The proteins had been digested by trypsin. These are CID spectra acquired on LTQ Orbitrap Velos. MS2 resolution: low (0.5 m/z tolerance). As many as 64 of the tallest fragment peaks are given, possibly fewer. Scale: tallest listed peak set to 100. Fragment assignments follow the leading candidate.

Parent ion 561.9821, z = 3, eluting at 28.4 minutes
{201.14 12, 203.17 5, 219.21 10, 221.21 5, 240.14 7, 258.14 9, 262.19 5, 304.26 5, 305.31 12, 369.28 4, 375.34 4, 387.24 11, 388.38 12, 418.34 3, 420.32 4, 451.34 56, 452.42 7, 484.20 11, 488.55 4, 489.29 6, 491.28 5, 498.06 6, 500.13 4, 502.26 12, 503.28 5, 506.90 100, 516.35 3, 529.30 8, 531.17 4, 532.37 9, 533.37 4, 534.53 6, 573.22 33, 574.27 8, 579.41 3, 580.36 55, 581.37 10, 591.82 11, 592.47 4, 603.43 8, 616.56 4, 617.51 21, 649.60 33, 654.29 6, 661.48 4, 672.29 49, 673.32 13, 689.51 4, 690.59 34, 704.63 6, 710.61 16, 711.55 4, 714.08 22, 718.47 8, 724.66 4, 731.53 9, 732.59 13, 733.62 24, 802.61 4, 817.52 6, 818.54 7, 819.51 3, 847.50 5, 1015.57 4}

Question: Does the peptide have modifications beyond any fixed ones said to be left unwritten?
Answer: Yes. Present: acetylation on the N-terminus, an iTRAQ 8-plex tag on K8 and an iTRAQ 8-plex tag on K10.

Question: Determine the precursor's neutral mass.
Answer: The neutral mass is 1682.924 Da, from (m/z − 1.00728) × 3.

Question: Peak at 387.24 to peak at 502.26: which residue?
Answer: Spacing 115.02 -> aspartate (D), residue mass 115.03.

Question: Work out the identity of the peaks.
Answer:
| m/z | ion |
|---|---|
| 451.34 | y1 |
| 580.36 | y2 |
| 506.90 | y3(2+) |
| 591.82 | y5(2+) |
| 649.60 | y6(2+) |
| 714.08 | y7(2+) |
| 529.30 | y9(3+) |
| 258.14 | b3 |
| 387.24 | b4 |
| 502.26 | b5 |
| 573.22 | b6 |
| 672.29 | b7 |
| 617.51 | b9(2+) |
| 240.14 | b3-H2O |
| 484.20 | b5-H2O |
| 654.29 | b7-H2O |
| 452.42 | y1+i |
| 503.28 | b5+i |
| 574.27 | b6+i |
| 581.37 | y2+i |
| 673.32 | b7+i |

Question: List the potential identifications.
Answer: {"(ac)-GSAEDAVK(itraq8)EK(itraq8)": "high"}